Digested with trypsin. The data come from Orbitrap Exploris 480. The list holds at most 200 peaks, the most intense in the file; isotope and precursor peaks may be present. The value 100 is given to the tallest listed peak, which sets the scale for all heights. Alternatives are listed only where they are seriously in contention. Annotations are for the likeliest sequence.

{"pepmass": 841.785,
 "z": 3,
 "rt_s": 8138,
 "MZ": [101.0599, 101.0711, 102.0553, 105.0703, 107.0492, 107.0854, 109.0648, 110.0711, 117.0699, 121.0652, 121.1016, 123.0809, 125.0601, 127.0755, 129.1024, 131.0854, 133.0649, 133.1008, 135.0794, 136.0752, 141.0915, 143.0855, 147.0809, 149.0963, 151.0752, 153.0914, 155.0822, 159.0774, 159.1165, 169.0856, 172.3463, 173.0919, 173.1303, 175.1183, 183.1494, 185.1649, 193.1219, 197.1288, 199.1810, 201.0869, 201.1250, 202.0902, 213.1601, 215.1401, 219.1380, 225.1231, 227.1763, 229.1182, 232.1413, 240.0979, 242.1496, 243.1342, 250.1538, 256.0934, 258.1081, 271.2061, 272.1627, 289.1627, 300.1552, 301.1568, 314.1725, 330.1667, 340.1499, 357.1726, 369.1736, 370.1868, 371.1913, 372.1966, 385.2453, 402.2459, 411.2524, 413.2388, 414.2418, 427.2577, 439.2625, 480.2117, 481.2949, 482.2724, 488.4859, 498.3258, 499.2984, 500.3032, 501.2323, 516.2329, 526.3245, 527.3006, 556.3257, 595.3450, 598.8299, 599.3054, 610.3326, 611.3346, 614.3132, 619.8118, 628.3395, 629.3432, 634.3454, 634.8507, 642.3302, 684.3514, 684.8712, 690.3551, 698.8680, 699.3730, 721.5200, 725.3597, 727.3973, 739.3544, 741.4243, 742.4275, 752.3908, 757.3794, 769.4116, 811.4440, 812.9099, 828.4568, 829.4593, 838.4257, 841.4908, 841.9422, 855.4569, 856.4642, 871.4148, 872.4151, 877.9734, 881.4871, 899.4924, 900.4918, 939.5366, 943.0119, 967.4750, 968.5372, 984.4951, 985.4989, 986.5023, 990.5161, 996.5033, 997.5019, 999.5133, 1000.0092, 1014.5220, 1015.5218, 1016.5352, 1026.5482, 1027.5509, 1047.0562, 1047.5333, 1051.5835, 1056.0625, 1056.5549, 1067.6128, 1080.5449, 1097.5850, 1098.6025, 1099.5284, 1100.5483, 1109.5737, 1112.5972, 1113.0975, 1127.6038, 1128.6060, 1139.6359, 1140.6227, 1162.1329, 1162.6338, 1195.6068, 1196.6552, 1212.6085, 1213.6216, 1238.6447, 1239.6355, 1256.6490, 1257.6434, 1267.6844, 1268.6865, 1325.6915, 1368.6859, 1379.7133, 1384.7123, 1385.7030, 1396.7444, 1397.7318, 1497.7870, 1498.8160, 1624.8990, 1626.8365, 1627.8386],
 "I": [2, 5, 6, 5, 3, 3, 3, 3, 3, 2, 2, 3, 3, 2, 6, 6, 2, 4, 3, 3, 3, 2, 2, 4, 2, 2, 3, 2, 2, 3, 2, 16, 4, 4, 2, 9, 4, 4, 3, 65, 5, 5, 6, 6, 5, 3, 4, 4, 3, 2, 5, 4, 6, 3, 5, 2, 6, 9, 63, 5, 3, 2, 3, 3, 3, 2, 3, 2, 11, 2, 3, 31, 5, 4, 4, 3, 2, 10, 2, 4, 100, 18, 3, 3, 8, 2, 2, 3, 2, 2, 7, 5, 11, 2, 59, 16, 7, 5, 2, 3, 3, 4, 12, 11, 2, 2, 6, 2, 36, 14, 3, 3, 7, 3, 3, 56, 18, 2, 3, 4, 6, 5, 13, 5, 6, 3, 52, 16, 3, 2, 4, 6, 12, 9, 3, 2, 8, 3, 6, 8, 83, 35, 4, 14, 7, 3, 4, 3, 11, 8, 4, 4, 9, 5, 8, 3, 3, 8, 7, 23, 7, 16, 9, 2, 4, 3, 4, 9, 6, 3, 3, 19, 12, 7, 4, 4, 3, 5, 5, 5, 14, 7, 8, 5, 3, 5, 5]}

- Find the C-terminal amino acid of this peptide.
  Arginine, symbol R.

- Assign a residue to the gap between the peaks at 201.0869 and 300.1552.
  The peaks are 99.0683 apart, matching valine (V) with residue mass 99.0684.

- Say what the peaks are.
  101.0711 = Imm-Q, 102.0553 = Imm-E, 159.0774 = int. AS, 173.0919 = a2, 173.1303 = int. SL-CO, 175.1183 = y1, 185.1649 = int. VI-CO, 199.1810 = int. IL-CO, 201.0869 = b2, 201.1250 = int. SL, 202.0902 = b2 iso1, 213.1601 = int. VI, 215.1401 = int. EL-CO, 225.1231 = int. EL-H2O, 227.1763 = int. IL, 229.1182 = int. EV, 232.1413 = y2, 240.0979 = int. QE-H2O, 242.1496 = int. LQ, 243.1342 = int. EL, 250.1538 = y5 2+, 258.1081 = int. QE, 272.1627 = a3, 289.1627 = y3, 300.1552 = b3, 301.1568 = b3 iso1, 330.1667 = int. SLE, 371.1913 = int. ELQ, 385.2453 = a4, 402.2459 = y4, 413.2388 = b4, 414.2418 = b4 iso1, 482.2724 = y5-NH3, 498.3258 = a5, 499.2984 = y5, 500.3032 = y5 iso1, 501.2323 = int. NEKE, 526.3245 = b5, 610.3326 = y6-H2O, 611.3346 = y6-H2O iso1, 628.3395 = y6, 629.3432 = y6 iso1, 634.3454 = b11 2+, 634.8507 = b11 2+ iso1, 684.3514 = y13-NH3 2+, 690.3551 = b12-NH3 2+, 698.8680 = b12 2+, 699.3730 = b12 2+ iso1, 741.4243 = y7, 742.4275 = y7 iso1, 752.3908 = b7-NH3, 769.4116 = b7, 828.4568 = y8, 829.4593 = y8 iso1, 877.9734 = y16 2+, 881.4871 = y9-H2O, 899.4924 = y9, 900.4918 = y9 iso1, 990.5161 = y18-H2O 2+, 996.5033 = y10-H2O, 997.5019 = y10-H2O iso1, 999.5133 = y18 2+, 1000.0092 = y18 2+ iso1, 1014.5220 = y10, 1015.5218 = y10 iso1, 1026.5482 = b9, 1027.5509 = b9 iso1, 1047.0562 = y19-H2O 2+, 1047.5333 = y19-NH3 2+, 1056.0625 = y19 2+, 1056.5549 = y19 2+ iso1, 1112.5972 = y20 2+, 1113.0975 = y20 2+ iso1, 1127.6038 = y11, 1128.6060 = y11 iso1, 1139.6359 = b10, 1162.1329 = y21 2+, 1162.6338 = y21 2+ iso1, 1238.6447 = y12-H2O, 1239.6355 = y12-NH3, 1256.6490 = y12, 1257.6434 = y12 iso1, 1267.6844 = b11, 1268.6865 = b11 iso1, 1379.7133 = b12-NH3, 1384.7123 = y13, 1396.7444 = b12, 1497.7870 = y14, 1626.8365 = y15, 1627.8386 = y15 iso1

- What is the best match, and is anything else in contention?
  AEVILNEKELQEIDASLEPLGGR
Estimated confidence: 0.99

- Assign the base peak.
  mz=499.2984; ion=y5; description=the last 5 residues (PLGGR), charge 1+

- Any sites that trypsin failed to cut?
  Count: 1. Location: after K8.

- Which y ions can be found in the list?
  y1, y2, y3, y4, y5, y6, y7, y8, y9, y10, y11, y12, y13, y14, y15, y16, y18, y19, y20 and y21.

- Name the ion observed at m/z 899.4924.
  The identity of the m/z 899.4924 peak is y9: the last 9 residues (ASLEPLGGR), charge 1+.